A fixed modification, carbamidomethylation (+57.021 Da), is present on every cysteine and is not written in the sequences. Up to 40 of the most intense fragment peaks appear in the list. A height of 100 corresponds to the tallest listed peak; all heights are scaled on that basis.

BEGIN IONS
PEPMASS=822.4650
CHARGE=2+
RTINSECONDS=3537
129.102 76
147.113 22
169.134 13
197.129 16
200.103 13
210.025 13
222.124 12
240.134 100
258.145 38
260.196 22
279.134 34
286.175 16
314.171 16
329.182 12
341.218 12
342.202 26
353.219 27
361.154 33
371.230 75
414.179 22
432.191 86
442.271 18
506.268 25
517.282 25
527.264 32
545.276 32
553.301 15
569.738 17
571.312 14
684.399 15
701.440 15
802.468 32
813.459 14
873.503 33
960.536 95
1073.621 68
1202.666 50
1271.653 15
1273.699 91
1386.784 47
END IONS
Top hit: EKIAELSATAQEIIK 99%
Chemical formula: C72H126N18O25
Monoisotopic mass: 1642.9142 Da
Bond coverage: 10 of 14
Source protein: Apolipoprotein B-100 (APOB, P04114)
Position in protein: 4464-4478
Taxon: Homo sapiens
Residues whose order the peaks leave open: E1-K2, T9-E12
Marked peaks: y(1)-H2O+ at 129.102; y(1)+ at 147.113; internal-AQ at 200.103; b(2)-H2O+ at 240.134; b(2)+ at 258.145; y(2)+ at 260.196; internal-IAE at 314.171; b(3)-H2O+ at 353.219; b(3)+ at 371.230; b(4)+ at 442.271; b(5)-H2O+ at 553.301; b(5)+ at 571.312; b(6)+ at 684.399; y(7)+ at 802.468; parent-H2O++ at 813.459; y(8)+ at 873.503; y(9)+ at 960.536; y(10)+ at 1073.621; y(11)+ at 1202.666; b(12)+ at 1271.653; y(12)+ at 1273.699; y(13)+ at 1386.784

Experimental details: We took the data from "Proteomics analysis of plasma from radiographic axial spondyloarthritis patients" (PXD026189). The sample material stems from Homo sapiens. Plasma depleted of six abundant proteins (Hu6 affinity cartridge), short SDS-PAGE migration, single band excised, trypsin digestion, label-free LC-MS/MS on Q Exactive HF. Recorded for this sample: material: depleted plasma; treatment: adalimumab; clinical group: axial spondyloarthritis, non-responder. Enzymatic digestion was performed using trypsin. The instrument used was Q Exactive HF.